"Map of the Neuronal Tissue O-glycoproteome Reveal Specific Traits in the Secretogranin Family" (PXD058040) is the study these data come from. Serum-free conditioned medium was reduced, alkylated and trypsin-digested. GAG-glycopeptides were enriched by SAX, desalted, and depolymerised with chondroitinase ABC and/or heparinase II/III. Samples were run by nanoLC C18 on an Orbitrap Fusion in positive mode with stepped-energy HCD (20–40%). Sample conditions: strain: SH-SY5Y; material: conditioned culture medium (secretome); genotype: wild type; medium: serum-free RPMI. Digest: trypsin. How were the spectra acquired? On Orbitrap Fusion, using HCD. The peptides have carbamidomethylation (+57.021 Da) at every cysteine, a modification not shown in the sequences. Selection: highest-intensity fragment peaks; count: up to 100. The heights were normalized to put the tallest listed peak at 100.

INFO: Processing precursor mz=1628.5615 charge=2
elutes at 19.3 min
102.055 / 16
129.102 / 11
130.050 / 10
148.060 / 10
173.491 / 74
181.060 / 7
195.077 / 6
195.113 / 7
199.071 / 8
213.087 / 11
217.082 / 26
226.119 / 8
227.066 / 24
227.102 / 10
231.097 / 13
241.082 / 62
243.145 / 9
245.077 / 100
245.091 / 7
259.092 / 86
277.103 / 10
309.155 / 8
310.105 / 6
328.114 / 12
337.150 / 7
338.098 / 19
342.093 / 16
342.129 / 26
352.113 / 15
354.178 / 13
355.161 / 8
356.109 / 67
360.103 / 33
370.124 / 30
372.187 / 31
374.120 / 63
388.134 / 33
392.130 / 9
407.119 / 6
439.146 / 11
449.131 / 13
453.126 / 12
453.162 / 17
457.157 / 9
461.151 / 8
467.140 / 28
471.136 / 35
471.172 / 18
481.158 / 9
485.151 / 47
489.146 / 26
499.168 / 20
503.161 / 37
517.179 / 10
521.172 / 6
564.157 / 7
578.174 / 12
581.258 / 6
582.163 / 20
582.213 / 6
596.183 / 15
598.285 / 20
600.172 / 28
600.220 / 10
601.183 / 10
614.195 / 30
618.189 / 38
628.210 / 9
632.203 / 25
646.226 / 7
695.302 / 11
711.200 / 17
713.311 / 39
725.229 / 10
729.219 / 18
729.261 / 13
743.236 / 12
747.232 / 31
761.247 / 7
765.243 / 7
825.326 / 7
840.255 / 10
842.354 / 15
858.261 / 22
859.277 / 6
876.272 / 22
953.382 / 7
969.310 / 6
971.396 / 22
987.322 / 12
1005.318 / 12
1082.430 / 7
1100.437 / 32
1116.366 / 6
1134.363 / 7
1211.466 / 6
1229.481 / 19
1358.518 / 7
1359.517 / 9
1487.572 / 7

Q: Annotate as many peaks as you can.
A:
102.055  Imm-E
130.050  y(1)-H2O
148.060  y(1)
226.119  b(2)-NH3
243.145  b(2)
259.092  y(2)-H2O
277.103  y(2)
342.093  int(DED-H2O)
342.129  int(PED)
354.178  b(3)-H2O
355.161  b(3)-NH3
360.103  int(DED)
370.124  int(EEE-H2O)
372.187  b(3)
374.120  y(3)-H2O
388.134  int(EEE)
392.130  y(3)
471.172  int(EPED)
489.146  int(EDED)
503.161  y(4)-H2O
517.179  int(EEEE)
521.172  y(4)
581.258  b(5)-NH3
598.285  b(5)
618.189  y(5)-H2O
695.302  b(6)-H2O
713.311  b(6)
729.261  int(PEDEEE)
747.232  y(6)-H2O
765.243  y(6)
825.326  b(7)-NH3
842.354  b(7)
876.272  y(7)-H2O
953.382  b(8)-H2O
971.396  b(8)
1005.318  y(8)-H2O
1082.430  b(9)-H2O
1100.437  b(9)
1134.363  y(9)-H2O
1211.466  b(10)-H2O
1229.481  b(10)
1358.518  b(11)
1359.517  b(11)+i
1487.572  b(12)

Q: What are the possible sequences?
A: KNEPEDEEEEEEEEDEDEEEEDEDEE 0.99

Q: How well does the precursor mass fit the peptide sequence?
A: The calculated m/z is 1628.5586, so the error is +1.8 ppm.

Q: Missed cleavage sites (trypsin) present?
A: missed=1; after K1.